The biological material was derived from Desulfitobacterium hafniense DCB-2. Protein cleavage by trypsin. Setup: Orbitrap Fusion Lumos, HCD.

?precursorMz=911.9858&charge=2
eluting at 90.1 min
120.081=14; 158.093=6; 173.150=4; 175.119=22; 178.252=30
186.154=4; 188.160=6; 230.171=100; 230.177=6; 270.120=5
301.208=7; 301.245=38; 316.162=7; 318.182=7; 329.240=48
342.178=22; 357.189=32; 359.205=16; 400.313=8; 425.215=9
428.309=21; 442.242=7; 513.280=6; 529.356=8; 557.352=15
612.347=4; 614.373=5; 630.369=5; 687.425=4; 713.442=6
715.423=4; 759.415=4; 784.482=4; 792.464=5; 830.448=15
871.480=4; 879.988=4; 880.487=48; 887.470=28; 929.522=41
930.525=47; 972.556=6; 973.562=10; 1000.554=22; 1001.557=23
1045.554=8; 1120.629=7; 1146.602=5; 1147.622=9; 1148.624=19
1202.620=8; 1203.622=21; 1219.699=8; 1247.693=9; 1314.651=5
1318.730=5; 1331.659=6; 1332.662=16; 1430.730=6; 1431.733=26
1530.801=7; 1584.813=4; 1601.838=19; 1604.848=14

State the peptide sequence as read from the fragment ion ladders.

Precursor record: m/z 911.9858 | charge 2+ | neutral mass 1821.957 Da.

Reading from the N-terminal end, the b series starts at a proton (1.007):
b1 329.240: +328.233 = V with the terminal +229.16
b2 428.309: +99.069 = V
b3 557.352: +129.043 = E
b4 614.373: +57.021 = G
b5 715.423: +101.050 = T
b6 830.448: +115.025 = a gap consistent with D
b7 887.470: +57.022 = G
b8 1000.554: +113.084 = L/I
b9 1147.622: +147.068 = F
Mass difference, last b ion to MH+ minus H2O: 657.33 = a stretch that the mass alone does not identify

Together the steps give [TMT6plex]-VVEGT<gap 115.025>GLF<gap 657.33>, with each open stretch written as its mass. L = Leu or Ile.

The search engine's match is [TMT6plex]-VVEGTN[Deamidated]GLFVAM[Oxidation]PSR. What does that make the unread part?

- N[Deamidated]: calculated 115.027, observed 115.025
- VAM[Oxidation]PSR: calculated 657.327, observed 657.33
Total: 1821.950 Da calculated, 1821.957 Da from the precursor.

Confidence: confident
Fragment annotation: 120.081 = immonium F, 158.093 = y1-NH3, 175.119 = y1, 230.171 = intact tag, 301.245 = a1, 318.182 = GLF internal, 329.240 = b1, 342.178 = y3-NH3, 359.205 = y3, 400.313 = a2, 428.309 = b2, 442.242 = y4-CH4SO, 513.280 = y5-CH4SO, 529.356 = a3, 557.352 = b3, 612.347 = y6-CH4SO, 614.373 = b4, 687.425 = a5, 715.423 = b5, 759.415 = y7-CH4SO, 830.448 = b6, 879.988 = p-CH4SO++, 887.470 = b7, 929.522 = y9-CH4SO, 930.525 = y9-CH4SO M+1, 972.556 = a8, 1000.554 = b8, 1001.557 = b8 M+1, 1147.622 = b9, 1202.620 = y12-CH4SO, 1331.659 = y13-CH4SO, 1430.730 = y14-CH4SO